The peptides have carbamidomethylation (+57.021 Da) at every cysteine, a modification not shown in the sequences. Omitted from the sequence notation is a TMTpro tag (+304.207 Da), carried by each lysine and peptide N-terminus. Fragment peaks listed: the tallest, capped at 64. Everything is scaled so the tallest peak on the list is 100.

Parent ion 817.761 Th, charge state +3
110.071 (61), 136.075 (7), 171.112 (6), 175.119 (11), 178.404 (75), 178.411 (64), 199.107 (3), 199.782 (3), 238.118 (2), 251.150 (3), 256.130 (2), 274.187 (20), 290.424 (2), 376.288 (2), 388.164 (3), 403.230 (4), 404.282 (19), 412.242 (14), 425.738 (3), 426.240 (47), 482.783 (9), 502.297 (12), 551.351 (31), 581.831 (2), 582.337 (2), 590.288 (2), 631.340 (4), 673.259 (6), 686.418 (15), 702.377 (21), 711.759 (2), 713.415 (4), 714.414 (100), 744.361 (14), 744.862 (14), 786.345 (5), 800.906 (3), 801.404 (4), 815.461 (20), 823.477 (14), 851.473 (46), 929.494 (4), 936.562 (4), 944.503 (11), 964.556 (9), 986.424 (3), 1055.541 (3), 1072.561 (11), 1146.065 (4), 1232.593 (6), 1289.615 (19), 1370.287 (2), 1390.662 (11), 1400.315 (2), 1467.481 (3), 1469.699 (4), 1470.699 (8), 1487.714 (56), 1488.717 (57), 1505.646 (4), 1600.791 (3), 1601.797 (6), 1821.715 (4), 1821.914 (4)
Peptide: VFYHLPTGCQEIAEVEVR (0.99)
PTMs: only the fixed ones; Chemical formula: C104[13C]7H172N26[15N]2O32S; Matched intensity: 77%; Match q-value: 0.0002; From protein: Inositol polyphosphate multikinase (IPMK, Q8NFU5); Protein's organism: Homo sapiens; Measured neutral mass: 2450.261 Da
Interpreted peaks: y1 (175.119) | y2 (274.187) | y3 (403.230) | y4 (502.297) | y5 (631.340) | y6 (702.377) | y7 (815.461) | y8 (944.503) | y9 (1072.561) | y10 (1232.593) | y11 (1289.615) | y12 (1390.662) | y13 (1487.714) | y13++ (744.361) | y14 (1600.791) | y14++ (800.906) | b1 (404.282) | b2 (551.351) | b3 (714.414) | b4 (851.473) | b4++ (426.240) | b5 (964.556) | b5++ (482.783) | b7++ (581.831) | y9-NH3 (1055.541) | y13-H2O (1469.699) | y13-NH3 (1470.699) | a1 (376.288) | a3 (686.418) | a4 (823.477) | a5 (936.562) | int PT-CO (171.112) | int PT (199.107) | int PTG-H2O (238.118) | int HL (251.150) | int PTG (256.130) | int PTGCQE (673.259) | immonium H (110.071) | immonium Y (136.075) | b7++ isotope (582.337) | y13++ isotope (744.862) | y14++ isotope (801.404) | y13 isotope (1488.717)

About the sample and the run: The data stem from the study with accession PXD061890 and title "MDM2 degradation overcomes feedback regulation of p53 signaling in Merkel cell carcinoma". This sample is of Homo sapiens origin. Enzyme: trypsin. Measured on Orbitrap Fusion Lumos (HCD).